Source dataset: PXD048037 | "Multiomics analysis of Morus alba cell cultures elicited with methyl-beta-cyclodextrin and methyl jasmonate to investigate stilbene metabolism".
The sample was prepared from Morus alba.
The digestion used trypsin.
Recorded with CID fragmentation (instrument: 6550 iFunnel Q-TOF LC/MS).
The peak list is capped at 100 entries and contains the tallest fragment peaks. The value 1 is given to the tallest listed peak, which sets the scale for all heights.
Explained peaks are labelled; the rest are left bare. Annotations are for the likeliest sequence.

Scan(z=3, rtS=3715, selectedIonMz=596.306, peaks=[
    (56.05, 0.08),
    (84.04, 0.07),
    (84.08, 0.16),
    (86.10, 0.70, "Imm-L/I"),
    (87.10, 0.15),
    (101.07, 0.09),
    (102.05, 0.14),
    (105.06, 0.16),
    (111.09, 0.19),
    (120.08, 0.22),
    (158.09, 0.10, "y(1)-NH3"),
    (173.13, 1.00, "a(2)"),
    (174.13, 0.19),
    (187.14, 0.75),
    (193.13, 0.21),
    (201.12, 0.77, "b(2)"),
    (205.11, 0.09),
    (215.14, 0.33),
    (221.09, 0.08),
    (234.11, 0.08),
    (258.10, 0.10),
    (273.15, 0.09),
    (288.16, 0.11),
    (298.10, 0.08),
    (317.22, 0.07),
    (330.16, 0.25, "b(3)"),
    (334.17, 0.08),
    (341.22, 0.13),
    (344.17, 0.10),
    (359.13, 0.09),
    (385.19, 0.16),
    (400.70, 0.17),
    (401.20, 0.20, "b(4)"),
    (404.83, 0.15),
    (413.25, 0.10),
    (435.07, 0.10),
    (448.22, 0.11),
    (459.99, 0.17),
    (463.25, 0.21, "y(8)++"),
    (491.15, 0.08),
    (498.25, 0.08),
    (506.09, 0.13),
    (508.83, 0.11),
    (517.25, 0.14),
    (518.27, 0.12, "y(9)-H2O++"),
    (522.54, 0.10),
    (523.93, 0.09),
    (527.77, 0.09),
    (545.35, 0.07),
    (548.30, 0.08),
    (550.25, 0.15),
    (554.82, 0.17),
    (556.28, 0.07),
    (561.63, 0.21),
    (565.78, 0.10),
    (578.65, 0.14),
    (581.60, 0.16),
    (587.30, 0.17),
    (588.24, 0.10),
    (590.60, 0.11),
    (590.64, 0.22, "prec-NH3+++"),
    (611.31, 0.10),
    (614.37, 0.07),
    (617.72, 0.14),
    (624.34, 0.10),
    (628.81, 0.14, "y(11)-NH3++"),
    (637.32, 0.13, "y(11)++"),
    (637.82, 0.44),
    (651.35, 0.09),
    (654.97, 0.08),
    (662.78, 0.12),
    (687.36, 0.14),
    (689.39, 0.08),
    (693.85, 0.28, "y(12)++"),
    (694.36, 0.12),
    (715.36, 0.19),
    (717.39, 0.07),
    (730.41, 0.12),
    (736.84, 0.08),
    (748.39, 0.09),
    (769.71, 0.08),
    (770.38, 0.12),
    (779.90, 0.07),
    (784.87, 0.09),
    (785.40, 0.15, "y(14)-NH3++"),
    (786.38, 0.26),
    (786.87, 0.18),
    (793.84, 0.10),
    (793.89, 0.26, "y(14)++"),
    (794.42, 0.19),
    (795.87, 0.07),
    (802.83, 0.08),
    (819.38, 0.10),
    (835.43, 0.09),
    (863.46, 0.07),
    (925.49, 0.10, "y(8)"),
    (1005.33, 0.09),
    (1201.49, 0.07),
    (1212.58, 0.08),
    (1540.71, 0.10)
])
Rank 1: SIEAIGYQVGHQLSER (prob. 90%)
Modifications: none
Explained intensity: 29%
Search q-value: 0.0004
Protein match: Trafficking protein particle complex subunit 6B (L484_010225, W9RSS2)